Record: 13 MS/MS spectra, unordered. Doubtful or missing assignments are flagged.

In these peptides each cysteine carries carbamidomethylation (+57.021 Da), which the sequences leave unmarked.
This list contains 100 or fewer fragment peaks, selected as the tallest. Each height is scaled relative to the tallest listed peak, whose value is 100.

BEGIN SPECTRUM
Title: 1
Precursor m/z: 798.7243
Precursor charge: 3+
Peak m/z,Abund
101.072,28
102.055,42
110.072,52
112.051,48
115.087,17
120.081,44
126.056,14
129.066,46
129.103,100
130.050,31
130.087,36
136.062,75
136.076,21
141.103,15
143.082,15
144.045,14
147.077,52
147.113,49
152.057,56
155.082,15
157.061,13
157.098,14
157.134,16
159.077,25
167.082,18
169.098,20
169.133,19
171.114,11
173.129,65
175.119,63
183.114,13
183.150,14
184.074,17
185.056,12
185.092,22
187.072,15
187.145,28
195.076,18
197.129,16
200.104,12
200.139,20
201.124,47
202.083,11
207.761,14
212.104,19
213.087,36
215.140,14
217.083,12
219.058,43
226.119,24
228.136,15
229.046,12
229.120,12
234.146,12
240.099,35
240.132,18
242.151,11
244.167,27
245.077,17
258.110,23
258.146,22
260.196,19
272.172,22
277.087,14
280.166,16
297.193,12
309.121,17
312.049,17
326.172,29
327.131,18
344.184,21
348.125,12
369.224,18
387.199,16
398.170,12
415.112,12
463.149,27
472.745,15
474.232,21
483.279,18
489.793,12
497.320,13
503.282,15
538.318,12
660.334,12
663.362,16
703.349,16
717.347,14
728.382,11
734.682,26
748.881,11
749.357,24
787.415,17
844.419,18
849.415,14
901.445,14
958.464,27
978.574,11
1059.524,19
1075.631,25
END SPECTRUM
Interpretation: TLKES(+79.97)PIISSAQTGGPSSVSPDR
Match probability: 80%
Other possibilities: T(+79.97)LKESPIISSAQTGGPSSVSPDR, probability 5%
Neutral mass: 2393.151 Da
Peak annotations (best match): y1 = 175.119; immonium E = 102.055; immonium Q = 101.072; a2 = 187.145; y10 = 958.464; y4 = 474.232; y8 = 844.419; b2-H2O = 197.129; y3 = 387.199; b8-H2O++ = 472.745; b2 = 215.140; y9 = 901.445; b7 = 849.415; y6 = 660.334

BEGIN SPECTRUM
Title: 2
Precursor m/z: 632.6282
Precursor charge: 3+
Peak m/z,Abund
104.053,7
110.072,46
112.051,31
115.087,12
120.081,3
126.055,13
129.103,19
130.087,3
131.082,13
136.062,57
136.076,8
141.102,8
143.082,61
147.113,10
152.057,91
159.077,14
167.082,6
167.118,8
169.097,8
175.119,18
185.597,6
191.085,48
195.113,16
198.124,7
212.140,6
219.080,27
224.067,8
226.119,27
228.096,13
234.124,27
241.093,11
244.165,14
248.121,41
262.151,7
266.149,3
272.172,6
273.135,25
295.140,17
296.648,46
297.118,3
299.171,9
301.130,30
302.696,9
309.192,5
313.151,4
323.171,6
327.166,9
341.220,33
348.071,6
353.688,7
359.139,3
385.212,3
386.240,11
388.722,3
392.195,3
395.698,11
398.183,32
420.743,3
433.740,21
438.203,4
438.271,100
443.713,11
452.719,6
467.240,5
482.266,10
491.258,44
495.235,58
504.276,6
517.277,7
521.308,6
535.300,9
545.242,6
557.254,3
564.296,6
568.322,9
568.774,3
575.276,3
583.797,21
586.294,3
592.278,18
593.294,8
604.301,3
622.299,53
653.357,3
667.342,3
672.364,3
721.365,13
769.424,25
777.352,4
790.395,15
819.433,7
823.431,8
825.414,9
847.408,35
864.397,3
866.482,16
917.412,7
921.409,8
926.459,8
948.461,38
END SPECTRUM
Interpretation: HYPPPPQSAGSS(+79.97)ATPPPK
Match probability: 35%
Other possibilities: HYPPPPQSAGSSAT(+79.97)PPPK, probability 25%; HYPPPPQSAGS(+79.97)SATPPPK, probability 25%; HYPPPPQS(+79.97)AGSSATPPPK, probability 5%
Neutral mass: 1894.863 Da
Peak annotations (best match): y4 = 438.271; b4 = 495.235; immonium H = 110.072; b5++ = 296.648; y11-H3PO4++ = 491.258; b4++ = 248.121; y3 = 341.220; b3 = 398.183; b2 = 301.130; a2 = 273.135; y1-H2O = 129.103; int PQS-H2O = 295.140; y2 = 244.165; b8-H2O++ = 443.713; y1 = 147.113; immonium Y = 136.076; y9-H3PO4 = 823.431; y9 = 921.409; int PPPPQ = 517.277; y5-H2O = 521.308; int PPQ = 323.171; b8++ = 452.719; a4 = 467.240; int PQS = 313.151; y7 = 777.352; y1-NH3 = 130.087

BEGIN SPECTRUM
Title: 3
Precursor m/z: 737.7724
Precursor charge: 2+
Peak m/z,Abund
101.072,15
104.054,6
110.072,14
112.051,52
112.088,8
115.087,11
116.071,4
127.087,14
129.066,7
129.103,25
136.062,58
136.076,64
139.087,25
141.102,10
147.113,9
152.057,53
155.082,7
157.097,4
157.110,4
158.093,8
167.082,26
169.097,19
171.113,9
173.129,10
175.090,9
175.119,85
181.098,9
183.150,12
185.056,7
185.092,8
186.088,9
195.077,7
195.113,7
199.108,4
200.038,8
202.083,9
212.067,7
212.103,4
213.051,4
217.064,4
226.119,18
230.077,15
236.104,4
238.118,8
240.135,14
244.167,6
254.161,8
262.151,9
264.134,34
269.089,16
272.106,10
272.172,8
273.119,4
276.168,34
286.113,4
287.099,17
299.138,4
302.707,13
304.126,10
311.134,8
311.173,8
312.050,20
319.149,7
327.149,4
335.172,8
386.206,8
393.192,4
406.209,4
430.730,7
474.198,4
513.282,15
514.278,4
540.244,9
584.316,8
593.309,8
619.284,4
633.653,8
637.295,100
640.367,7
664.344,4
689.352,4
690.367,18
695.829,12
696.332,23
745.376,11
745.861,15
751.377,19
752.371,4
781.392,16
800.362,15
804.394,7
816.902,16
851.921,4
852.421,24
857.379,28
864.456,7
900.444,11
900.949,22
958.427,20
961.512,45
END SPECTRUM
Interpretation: AMS(+79.97)M(+15.99)TGYPSYDR
Match probability: 98%
Formula: C58H88N15O24PS2; Monoisotopic mass: 1473.5306 Da; Mass error: -0.2 ppm; Neutral mass: 1473.530 Da; Residues the ladder does not order: A1-M4, S9-D11
Peak annotations: y5 = 637.295; y1 = 175.119; immonium Y = 136.076; y7 = 857.379; y8 = 958.427; y6 = 800.362; b3-H3PO4 = 272.106; a2 = 175.090; y4 = 540.244; immonium R-NH3 = 112.088; y1-NH3 = 158.093; immonium M = 104.054; y1-H2O = 157.110; y5-H2O = 619.284; y2-NH3 = 273.119

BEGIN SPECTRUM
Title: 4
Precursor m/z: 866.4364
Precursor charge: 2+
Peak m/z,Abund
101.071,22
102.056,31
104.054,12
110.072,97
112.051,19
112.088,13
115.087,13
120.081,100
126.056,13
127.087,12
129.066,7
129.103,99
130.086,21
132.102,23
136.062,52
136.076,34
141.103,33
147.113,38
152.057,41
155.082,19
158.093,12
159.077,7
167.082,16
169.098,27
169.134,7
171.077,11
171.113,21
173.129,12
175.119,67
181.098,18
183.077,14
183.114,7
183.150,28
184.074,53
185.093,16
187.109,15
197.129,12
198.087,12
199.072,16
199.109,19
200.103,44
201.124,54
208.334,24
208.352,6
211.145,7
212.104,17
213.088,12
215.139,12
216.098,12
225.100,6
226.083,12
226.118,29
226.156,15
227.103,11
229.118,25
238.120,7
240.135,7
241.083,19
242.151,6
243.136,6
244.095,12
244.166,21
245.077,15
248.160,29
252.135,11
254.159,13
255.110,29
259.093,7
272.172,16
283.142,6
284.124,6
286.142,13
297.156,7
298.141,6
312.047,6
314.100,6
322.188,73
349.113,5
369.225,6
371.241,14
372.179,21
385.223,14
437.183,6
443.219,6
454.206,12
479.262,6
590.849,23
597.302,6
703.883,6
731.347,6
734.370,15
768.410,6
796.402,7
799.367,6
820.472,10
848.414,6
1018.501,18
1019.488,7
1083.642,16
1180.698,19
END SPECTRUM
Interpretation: AQNGT(+79.97)PPGNIIEVITK
Match probability: 90%
Formula: C72H123N20O27P; Monoisotopic mass: 1730.8604 Da; Mass error: -1.3 ppm; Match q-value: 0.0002; Neutral mass: 1730.858 Da; Residues the ladder does not order: A1-Q2, N3-T5, P7-I14
Peak annotations: y1-H2O = 129.103; b2 = 200.103; y1 = 147.113; immonium E = 102.056; y2 = 248.160; y11++ = 590.849; immonium Q = 101.071; y1-NH3 = 130.086; y11 = 1180.698; y10 = 1083.642; b2-NH3 = 183.077; b5-H3PO4 = 454.206

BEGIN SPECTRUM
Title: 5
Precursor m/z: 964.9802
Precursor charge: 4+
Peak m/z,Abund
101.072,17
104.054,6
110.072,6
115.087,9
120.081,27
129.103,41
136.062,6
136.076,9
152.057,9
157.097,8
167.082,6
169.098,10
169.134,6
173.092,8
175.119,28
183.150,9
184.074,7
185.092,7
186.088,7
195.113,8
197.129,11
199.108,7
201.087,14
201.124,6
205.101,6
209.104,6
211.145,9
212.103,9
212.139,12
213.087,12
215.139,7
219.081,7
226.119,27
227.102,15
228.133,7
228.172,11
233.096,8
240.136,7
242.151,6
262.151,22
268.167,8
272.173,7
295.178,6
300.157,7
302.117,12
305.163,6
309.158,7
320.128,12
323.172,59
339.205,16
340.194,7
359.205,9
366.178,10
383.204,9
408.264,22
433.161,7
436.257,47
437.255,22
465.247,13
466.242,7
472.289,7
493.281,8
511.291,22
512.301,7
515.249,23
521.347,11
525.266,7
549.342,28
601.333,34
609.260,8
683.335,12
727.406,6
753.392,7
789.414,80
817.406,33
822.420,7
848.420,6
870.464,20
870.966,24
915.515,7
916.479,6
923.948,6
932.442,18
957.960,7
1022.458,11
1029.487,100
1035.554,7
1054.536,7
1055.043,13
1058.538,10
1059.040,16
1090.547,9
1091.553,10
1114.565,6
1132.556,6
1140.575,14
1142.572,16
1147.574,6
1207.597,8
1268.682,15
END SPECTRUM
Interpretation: AEVKT(+79.97)PPTTQPEKAEQPPNGVPPQILPDSEPLESR
Match probability: 80%
Other possibilities: AEVKTPPTT(+79.97)QPEKAEQPPNGVPPQILPDSEPLESR, probability 5%; AEVKTPPT(+79.97)TQPEKAEQPPNGVPPQILPDSEPLESR, probability 5%
Neutral mass: 3855.892 Da
Peak annotations (best match): y9 = 1029.487; y14++ = 789.414; int QPP = 323.172; int PPQI = 436.257; y5 = 601.333; y7 = 817.406; int PPQIL = 549.342; y1 = 175.119; y9++ = 515.249; y2 = 262.151; b5-H3PO4 = 511.291; y8 = 932.442; immonium Q = 101.072; y10 = 1142.572; int PQI = 339.205; b2 = 201.087; int PPNGV = 465.247; int PEKAEQ = 683.335; b21-H3PO4++ = 1091.553; int PPNG = 366.178; a2 = 173.092; b5 = 609.260; b10-H3PO4 = 1035.554; b3 = 300.157; int PPTTQ = 525.266; int PPN = 309.158

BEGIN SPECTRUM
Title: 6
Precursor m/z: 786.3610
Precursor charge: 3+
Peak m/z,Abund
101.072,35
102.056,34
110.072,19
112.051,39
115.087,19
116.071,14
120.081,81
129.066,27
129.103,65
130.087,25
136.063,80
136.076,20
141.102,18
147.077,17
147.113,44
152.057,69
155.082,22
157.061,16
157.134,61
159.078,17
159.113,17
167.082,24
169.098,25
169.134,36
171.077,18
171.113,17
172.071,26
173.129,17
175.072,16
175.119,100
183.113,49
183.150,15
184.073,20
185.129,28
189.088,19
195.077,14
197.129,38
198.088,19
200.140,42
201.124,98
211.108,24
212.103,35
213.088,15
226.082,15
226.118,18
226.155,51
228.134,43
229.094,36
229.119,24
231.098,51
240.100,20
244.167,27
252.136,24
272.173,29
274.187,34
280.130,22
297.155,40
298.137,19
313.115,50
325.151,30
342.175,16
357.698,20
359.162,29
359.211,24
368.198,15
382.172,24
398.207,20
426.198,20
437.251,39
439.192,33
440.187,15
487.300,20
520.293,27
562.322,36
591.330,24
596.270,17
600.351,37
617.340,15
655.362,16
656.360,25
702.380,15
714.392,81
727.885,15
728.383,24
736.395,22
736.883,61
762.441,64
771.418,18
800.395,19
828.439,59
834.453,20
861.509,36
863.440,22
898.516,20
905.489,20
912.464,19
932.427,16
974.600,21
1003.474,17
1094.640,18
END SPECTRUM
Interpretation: AIES(+79.97)ARNS(+79.97)LQADIGGNPGSIAR
Match probability: 90%
Formula: C90H155N31O39P2; Monoisotopic mass: 2356.0574 Da; Mass error: +1.6 ppm; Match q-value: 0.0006; Neutral mass: 2356.061 Da; Residues the ladder does not order: A1-I2, E3-I13, P17-A21
Peak annotations: y1 = 175.119; y7 = 714.392; a2 = 157.134; y9 = 828.439; y6 = 600.351; immonium Q = 101.072; immonium E = 102.056; b2 = 185.129; y7++ = 357.698; y8 = 771.418

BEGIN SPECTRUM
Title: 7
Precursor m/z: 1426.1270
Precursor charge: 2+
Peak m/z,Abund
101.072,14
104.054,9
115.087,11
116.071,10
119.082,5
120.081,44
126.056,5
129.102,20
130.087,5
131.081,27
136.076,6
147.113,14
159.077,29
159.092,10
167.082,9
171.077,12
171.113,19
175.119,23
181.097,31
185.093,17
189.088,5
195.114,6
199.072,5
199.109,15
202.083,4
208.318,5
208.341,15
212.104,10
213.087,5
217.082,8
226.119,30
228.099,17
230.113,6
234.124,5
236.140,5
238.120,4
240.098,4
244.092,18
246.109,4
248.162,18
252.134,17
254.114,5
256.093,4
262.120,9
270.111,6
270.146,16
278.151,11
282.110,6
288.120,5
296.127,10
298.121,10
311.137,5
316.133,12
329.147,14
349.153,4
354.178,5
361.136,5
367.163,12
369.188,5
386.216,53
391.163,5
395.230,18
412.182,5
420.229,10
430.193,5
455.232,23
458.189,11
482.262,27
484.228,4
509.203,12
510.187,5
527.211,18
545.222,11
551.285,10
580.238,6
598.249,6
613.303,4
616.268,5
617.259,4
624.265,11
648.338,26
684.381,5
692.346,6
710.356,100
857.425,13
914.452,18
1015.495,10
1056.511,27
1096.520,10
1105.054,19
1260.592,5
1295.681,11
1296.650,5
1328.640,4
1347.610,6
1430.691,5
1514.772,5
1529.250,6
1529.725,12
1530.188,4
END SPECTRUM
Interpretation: SSADTT(+79.97)PPPQLDTLSNMTGFPMSFTK
Match probability: 80%
Other possibilities: SSADT(+79.97)TPPPQLDTLSNMTGFPMSFTK, probability 15%
Neutral mass: 2850.239 Da
Peak annotations (best match): y6 = 710.356; immonium F = 120.081; y4 = 482.262; y19++ = 1056.511; int PPPQLD = 648.338; y1-H2O = 129.102; y2 = 248.162; y8 = 914.452; y3 = 395.230; b3-H2O = 228.099; y1 = 147.113; immonium Q = 101.072; y7 = 857.425; int PMS = 316.133; b6-H3PO4 = 545.222; y9 = 1015.495; int PMS-H2O = 298.121; y20-NH3++ = 1096.520; int PPQLD = 551.285; immonium M = 104.054; y12 = 1347.610; int ADT-H2O = 270.111; y6-H2O = 692.346; int ADT = 288.120; y1-NH3 = 130.087; b4 = 361.136; y5 = 613.303; b3 = 246.109

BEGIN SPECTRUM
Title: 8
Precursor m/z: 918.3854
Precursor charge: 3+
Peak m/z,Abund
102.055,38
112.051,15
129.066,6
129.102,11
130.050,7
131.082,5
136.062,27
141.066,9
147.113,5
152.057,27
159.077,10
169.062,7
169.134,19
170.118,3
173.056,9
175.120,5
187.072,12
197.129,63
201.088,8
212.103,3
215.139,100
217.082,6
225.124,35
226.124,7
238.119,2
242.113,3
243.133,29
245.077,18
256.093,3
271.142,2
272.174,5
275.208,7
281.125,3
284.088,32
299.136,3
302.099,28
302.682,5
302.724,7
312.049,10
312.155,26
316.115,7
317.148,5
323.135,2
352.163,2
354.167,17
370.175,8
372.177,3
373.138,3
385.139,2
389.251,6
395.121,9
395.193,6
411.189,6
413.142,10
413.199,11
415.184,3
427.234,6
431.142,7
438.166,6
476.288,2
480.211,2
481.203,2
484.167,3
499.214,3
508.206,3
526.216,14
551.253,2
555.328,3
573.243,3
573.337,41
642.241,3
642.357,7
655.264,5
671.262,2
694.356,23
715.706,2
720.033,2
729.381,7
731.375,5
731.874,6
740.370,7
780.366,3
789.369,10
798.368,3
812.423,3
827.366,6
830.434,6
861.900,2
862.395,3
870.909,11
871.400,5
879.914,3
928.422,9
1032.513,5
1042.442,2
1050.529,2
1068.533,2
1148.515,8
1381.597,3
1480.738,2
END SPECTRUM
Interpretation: ELEGDEAGTGTPVDTS(+79.97)SVTSS(+79.97)PSNKK
Match probability: 35%
Other possibilities: ELEGDEAGTGTPVDTSS(+79.97)VTSS(+79.97)PSNKK, probability 25%; ELEGDEAGTGTPVDT(+79.97)SSVTSS(+79.97)PSNKK, probability 25%; anything else, probability 15%
Neutral mass: 2752.134 Da
Peak annotations (best match): a2 = 215.139; y5 = 573.337; a1 = 102.055; b2-H2O = 225.124; int EGD-H2O = 284.088; b2 = 243.133; int EGD = 302.099; int PVD = 312.155; b3-H2O = 354.167; b5-H2O = 526.216; y1-H2O = 129.102; y8 = 928.422; int DEA = 316.115; y2 = 275.208; int EGDE = 431.142; y6-H3PO4 = 642.357; y3 = 389.251; y8-H3PO4 = 830.434; b4-H2O = 411.189; int PSNK = 427.234; y7 = 827.366; b6-H2O = 655.264; y1 = 147.113; int GTGT = 317.148; y15-H3PO4++ = 798.368; y5-H2O = 555.328; int GDEA = 373.138; b3 = 372.177; int PSN-H2O = 281.125; int PSN = 299.136; int LEGD = 415.184; y4 = 476.288; b11-H2O = 1042.442

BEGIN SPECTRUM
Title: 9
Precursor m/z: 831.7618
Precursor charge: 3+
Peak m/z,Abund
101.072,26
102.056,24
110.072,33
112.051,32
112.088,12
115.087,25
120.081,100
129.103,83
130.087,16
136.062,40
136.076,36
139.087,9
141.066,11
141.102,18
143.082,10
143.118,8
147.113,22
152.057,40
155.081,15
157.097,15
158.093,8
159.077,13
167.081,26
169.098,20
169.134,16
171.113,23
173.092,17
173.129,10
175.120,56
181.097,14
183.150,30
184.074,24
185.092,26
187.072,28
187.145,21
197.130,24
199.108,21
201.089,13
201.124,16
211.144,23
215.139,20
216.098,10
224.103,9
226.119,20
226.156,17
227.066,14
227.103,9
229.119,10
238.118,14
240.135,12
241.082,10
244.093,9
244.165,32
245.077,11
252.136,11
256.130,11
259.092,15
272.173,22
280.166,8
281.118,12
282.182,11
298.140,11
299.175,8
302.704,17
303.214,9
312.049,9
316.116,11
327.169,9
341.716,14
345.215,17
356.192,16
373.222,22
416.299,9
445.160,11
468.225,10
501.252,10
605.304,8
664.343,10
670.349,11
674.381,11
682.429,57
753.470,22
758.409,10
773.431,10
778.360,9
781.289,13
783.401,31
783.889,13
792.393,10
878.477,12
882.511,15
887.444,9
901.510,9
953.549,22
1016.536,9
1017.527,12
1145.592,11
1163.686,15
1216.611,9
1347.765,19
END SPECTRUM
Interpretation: LTTS(+79.97)PVTTHQPSPLAEAPLVPTR
Match probability: 60%
Other possibilities: LTT(+79.97)SPVTTHQPSPLAEAPLVPTR, probability 10%; LTTSPVT(+79.97)THQPSPLAEAPLVPTR, probability 5%; LTTSPVTT(+79.97)HQPSPLAEAPLVPTR, probability 5%; anything else, probability 20%
Neutral mass: 2492.264 Da
Peak annotations (best match): y6 = 682.429; y1 = 175.120; immonium H = 110.072; immonium Q = 101.072; immonium E = 102.056; b2-H2O = 197.130; y7 = 753.470; y3 = 373.222; y9 = 953.549; a2 = 187.145; b2 = 215.139; y13 = 1347.765; y3-NH3 = 356.192; y8 = 882.511; y11 = 1163.686; y6++ = 341.716; immonium R-NH3 = 112.088; b11-H3PO4 = 1145.592; int EAP = 298.140; int PLA = 282.182; int TTHQ = 468.225; int PVTTHQ = 664.343; y1-NH3 = 158.093

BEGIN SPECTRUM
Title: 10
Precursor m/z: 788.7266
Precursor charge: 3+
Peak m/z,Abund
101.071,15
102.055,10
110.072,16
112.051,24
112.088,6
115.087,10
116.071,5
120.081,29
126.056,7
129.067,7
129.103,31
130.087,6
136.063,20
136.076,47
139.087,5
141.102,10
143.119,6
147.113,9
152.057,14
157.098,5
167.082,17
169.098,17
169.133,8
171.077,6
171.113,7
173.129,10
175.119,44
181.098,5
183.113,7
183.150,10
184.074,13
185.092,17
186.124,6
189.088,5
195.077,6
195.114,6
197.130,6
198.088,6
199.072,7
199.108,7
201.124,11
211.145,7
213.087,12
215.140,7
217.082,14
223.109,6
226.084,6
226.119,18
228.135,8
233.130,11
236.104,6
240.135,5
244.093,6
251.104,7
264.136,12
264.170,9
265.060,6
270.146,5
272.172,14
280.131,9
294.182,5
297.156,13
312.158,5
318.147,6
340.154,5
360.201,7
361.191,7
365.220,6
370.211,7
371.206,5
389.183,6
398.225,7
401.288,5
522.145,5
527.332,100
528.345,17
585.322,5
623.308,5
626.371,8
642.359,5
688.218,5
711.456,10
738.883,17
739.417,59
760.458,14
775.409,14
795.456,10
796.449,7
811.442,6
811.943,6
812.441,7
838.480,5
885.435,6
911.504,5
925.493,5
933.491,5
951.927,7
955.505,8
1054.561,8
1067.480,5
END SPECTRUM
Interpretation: RPLSTAIPSYQTSS(+79.97)PPQIANR
Match probability: 20%
Other possibilities: RPLSTAIPSY(+79.97)QTSSPPQIANR, probability 10%; RPLSTAIPSYQTS(+79.97)SPPQIANR, probability 5%; anything else, probability 65%
Neutral mass: 2363.158 Da
Peak annotations (best match): immonium Y = 136.076; y1 = 175.119; immonium Q = 101.071; y7 = 795.456; b6 = 626.371; y3 = 360.201; y7++ = 398.225; immonium R-NH3 = 112.088

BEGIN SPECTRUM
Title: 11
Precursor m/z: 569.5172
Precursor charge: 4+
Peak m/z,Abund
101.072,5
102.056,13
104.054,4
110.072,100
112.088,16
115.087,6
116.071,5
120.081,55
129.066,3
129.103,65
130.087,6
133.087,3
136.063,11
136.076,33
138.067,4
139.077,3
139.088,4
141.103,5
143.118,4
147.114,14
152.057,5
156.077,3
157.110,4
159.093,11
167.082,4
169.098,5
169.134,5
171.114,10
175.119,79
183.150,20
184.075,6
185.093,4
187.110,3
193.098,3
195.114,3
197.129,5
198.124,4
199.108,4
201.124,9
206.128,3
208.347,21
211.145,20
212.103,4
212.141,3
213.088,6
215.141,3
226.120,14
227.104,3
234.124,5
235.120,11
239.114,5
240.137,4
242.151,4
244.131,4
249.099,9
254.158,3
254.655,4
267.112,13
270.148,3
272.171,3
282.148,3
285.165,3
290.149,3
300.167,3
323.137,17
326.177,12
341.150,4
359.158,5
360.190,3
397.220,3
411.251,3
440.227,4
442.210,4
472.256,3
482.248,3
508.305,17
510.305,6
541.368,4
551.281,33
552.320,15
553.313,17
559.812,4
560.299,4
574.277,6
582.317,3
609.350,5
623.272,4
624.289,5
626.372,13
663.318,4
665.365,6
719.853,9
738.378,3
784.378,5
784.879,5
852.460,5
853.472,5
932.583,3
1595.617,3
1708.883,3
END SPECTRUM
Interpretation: EHTRS(+79.97)SAGRNS(+79.97)PLLTPHVR
Match probability: 20%
Other possibilities: EHTRSS(+79.97)AGRNS(+79.97)PLLTPHVR, probability 20%; EHTRS(+79.97)S(+79.97)AGRNSPLLTPHVR, probability 15%; EHT(+79.97)RSSAGRNS(+79.97)PLLTPHVR, probability 15%; anything else, probability 30%
Neutral mass: 2274.040 Da
Peak annotations (best match): immonium H = 110.072; y1 = 175.119; y4 = 508.305; immonium R-NH3 = 112.088; b2 = 267.112; a1 = 102.056; b2-H2O = 249.099; b14-H3PO4++ = 784.879; y5 = 609.350; a2 = 239.114; y4++ = 254.655; y1-H2O = 157.110; b11-H3PO4++ = 623.272; y8 = 932.583; y3++ = 206.128; y3 = 411.251

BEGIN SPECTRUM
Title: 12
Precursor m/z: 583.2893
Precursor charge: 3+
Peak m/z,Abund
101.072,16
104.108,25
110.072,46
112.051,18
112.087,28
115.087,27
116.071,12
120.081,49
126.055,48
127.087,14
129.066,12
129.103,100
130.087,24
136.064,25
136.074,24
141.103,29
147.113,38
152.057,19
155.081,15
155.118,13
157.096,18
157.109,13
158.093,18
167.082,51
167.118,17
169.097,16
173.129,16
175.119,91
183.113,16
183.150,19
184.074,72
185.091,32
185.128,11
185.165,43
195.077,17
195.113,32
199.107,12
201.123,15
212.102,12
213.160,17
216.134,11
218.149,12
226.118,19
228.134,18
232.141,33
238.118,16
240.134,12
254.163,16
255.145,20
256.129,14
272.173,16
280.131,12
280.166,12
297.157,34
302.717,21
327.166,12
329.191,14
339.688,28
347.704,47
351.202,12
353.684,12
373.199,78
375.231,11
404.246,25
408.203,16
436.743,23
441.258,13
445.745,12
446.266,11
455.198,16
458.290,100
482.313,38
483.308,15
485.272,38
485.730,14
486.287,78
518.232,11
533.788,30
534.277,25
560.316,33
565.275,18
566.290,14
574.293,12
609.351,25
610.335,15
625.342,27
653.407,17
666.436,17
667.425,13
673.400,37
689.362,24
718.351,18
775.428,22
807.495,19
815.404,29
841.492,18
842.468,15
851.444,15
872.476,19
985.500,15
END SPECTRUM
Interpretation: RIQSAS(+79.97)PIPSINGDGR
Match probability: 70%
Other possibilities: RIQS(+79.97)ASPIPSINGDGR, probability 15%
Neutral mass: 1746.846 Da
Peak annotations (best match): y1 = 175.119; y2 = 232.141; y8 = 815.404; immonium R-NH3 = 112.087; b6-H3PO4 = 625.342; y1-NH3 = 158.093; y7 = 718.351; y8++ = 408.203; immonium Q = 101.072; b2-NH3++ = 127.087; y1-H2O = 157.109; y5 = 518.232

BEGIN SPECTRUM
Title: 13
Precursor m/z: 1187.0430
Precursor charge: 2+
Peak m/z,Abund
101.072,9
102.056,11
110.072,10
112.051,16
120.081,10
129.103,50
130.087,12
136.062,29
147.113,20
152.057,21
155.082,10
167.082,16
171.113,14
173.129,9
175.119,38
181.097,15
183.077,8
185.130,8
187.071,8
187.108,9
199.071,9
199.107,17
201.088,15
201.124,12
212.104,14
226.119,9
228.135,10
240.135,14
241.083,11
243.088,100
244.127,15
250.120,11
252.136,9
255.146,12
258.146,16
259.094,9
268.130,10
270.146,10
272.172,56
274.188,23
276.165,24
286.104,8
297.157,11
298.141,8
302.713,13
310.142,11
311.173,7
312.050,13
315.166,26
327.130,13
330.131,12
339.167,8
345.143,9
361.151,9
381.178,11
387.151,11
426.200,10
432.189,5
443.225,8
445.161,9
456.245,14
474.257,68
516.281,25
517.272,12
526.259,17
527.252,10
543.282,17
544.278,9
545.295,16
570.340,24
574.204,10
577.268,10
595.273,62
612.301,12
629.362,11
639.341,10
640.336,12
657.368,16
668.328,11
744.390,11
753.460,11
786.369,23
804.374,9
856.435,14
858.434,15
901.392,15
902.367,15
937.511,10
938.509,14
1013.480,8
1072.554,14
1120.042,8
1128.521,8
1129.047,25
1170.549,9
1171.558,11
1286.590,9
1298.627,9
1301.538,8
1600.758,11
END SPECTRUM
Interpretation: KADQTLSNTLGGAVDSSSS(+79.97)PTEK
Match probability: 85%
Other possibilities: KADQTLSNTLGGAVDS(+79.97)SSSPTEK, probability 5%
Formula: C93H158N27O43P; Monoisotopic mass: 2372.0744 Da; Mass error: -1.3 ppm; Neutral mass: 2372.071 Da; Residues the ladder does not order: K1-D3, T9-L10, G11-D15, S16-S19, P20-E22
Peak annotations (best match): y4 = 474.257; y1-H2O = 129.103; b3 = 315.166; a5 = 516.281; y1 = 147.113; b5-H2O = 526.259; y5-H3PO4 = 543.282; y2-H2O = 258.146; b6 = 657.368; b8 = 858.434; y8 = 902.367; y4-H2O = 456.245; b10 = 1072.554; int DQT-H2O = 327.130; y1-NH3 = 130.087; b6-NH3 = 640.336; b3-H2O = 297.157; immonium E = 102.056; a6 = 629.362; b7 = 744.390; b5-NH3 = 527.252; b4-NH3 = 426.200; int LGG = 228.135; b6-H2O = 639.341; int DQT = 345.143; b5 = 544.278; y8-H3PO4 = 804.374; immonium Q = 101.072; y13 = 1301.538; b3-NH3 = 298.141; b4 = 443.225

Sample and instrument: The specimen is from Neurospora crassa. Proteins were cut into peptides with trypsin. Run on Q Exactive.